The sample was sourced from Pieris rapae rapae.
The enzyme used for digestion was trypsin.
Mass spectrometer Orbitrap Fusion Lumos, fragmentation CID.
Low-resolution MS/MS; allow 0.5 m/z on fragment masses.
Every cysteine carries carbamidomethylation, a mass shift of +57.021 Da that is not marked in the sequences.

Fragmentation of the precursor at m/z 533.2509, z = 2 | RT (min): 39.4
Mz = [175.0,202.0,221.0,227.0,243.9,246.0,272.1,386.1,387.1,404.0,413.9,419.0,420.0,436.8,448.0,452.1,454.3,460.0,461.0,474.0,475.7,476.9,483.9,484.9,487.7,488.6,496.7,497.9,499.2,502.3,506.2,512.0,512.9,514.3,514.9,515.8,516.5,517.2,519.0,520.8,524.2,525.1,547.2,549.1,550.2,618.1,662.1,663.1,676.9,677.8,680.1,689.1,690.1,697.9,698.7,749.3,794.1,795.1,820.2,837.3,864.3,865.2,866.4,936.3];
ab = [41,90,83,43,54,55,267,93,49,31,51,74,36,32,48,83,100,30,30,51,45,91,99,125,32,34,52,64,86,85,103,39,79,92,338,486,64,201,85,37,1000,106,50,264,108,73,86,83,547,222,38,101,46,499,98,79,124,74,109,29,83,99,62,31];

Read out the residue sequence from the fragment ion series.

Neutral mass 1064.487 Da (precursor m/z 533.2509, 2+).

y series read C-terminus first; origin at water plus a proton (19.018):
y1 175.0: +156.0 = R
y2 272.1: +97.1 = P
y3 386.1: +114.0 = N
y4 549.1: +163.0 = Y
y6 749.3: +200.2 = a gap that may be A + E, or L/I + S, or T + V (this step gives no order)
y7 864.3: +115.0 = D
Gap between the last y ion and the whole peptide (MH+): 201.2 = a gap that may be N + S (this step gives no order)

b series, read from the N-terminus, beginning at a proton (1.007):
b2 202.0: +201.0 = a gap that may be N + S (this step gives no order)
b4 404.0: +202.0 = a gap that may be A + M, or D + S, or T + T (this step gives no order)
b5 517.2: +113.2 = L/I
b6 680.1: +162.9 = Y
b7 794.1: +114.0 = N
Step from the final b ion to the whole peptide (MH+ - H2O): 253.4 = a gap that may be P + R (this step gives no order)

b 404.0 plus y 749.3 differs from the neutral mass plus two protons by 86.8 = S

The steps fix (201.0 Da)DSLYNPR, where a mass stands for residues that they leave open. L is written for L/I.

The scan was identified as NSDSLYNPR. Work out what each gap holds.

NS weighs 201.075, for the gap of 201.0.
The whole peptide comes to 1064.489 Da, against 1064.487 measured.

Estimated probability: 99%
Matched peaks:
* 175.0 = y1+
* 272.1 = y2+
* 386.1 = y3+
* 549.1 = y4+
* 749.3 = y6+
* 864.3 = y7+
* 202.0 = b2+
* 404.0 = b4+
* 517.2 = b5+
* 680.1 = b6+
* 794.1 = b7+
* 662.1 = y5+ or b6-H2O+
* 524.2 = prec-H2O++
* 550.2 = y4+ iso1
* 795.1 = b7+ iso1